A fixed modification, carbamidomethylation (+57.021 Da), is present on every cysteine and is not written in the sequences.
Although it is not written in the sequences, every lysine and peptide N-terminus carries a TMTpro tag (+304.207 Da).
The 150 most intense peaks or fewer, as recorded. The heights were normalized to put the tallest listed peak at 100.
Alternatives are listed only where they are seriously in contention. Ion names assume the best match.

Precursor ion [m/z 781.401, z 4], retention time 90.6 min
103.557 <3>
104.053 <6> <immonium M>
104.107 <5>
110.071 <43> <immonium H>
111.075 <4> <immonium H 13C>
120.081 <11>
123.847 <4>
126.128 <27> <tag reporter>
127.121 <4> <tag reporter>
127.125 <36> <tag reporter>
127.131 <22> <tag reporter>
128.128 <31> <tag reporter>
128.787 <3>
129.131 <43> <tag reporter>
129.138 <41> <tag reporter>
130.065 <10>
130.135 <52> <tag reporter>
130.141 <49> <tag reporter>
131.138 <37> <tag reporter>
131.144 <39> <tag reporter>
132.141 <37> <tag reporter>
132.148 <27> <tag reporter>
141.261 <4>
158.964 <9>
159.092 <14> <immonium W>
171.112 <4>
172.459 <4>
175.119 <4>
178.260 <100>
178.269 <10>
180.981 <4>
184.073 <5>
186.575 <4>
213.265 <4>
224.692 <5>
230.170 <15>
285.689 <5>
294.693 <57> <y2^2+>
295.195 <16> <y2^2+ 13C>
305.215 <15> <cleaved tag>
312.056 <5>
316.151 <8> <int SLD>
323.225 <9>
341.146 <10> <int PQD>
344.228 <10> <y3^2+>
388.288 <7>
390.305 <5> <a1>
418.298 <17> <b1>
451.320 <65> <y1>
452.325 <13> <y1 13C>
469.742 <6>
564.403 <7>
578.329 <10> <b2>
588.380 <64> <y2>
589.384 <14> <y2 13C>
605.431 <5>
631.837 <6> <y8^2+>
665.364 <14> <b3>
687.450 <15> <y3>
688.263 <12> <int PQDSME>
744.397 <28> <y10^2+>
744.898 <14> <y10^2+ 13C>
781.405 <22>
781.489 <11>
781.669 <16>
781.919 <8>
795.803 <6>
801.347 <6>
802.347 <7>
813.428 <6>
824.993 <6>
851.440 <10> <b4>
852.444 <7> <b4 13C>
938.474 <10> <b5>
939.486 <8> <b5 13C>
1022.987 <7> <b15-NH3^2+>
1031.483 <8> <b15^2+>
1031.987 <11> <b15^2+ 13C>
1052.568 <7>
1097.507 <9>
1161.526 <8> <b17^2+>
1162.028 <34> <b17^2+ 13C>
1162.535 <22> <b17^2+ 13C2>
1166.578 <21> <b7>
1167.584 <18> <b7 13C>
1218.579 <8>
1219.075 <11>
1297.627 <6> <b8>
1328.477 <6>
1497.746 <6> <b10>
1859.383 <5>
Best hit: ICSWSLDMLSHPQDSMELVHK via the M+1 peak
Reliability: high
Modified residues: only the fixed ones; Molecular formula: C124[13C]14H219N31[15N]4O40S3; Monoisotopic mass: 3120.5692 Da; Matched intensity: 74%; Protein: Cytoplasmic dynein 1 intermediate chain 2 (Dync1i2, O88487); Organism: Mus musculus; Neutral mass: 3121.575 Da (M+1 peak); Residues the ladder does not order: L6-D7, L9-S10, P12-Q13, D14-S15, M16-E17

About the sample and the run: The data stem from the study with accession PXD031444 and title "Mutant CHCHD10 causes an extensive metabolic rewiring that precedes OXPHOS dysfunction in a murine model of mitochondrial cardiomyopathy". Sampled organism(s): Mus musculus. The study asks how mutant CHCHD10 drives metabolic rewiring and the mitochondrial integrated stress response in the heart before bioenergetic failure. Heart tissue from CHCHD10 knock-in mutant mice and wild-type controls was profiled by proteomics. The sample: material: heart. Digestion protease: trypsin. For these measurements the instrument was Orbitrap Fusion Lumos and fragmentation was done by HCD.